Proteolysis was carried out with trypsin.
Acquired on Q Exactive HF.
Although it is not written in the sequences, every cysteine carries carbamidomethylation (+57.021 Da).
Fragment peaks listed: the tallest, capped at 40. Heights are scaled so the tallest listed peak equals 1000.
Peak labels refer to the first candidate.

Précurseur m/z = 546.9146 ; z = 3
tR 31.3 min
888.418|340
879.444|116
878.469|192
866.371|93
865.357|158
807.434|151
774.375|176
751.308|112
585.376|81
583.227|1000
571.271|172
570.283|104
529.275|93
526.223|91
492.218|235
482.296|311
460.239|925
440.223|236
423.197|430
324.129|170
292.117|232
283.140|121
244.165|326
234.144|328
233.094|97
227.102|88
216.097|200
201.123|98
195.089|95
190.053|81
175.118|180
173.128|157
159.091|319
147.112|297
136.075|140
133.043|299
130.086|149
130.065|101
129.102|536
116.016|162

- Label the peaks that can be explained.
  b5 583.227, y4 460.239, y1-H2O 129.102, b4 423.197, y7 888.418, y2 234.144, imm. W 159.091, imm. C(cam) 133.043, y1 147.112, b5++ 292.117, y6 774.375, y5-NH3 571.271, b3 324.129, b8 865.357, y1-NH3 130.086, int PAN 283.140, y5-H2O 570.283, b2 195.089, b9++ 526.223, int PE 227.102

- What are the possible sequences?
  HGEVCPANWQPESK (confidence 0.99)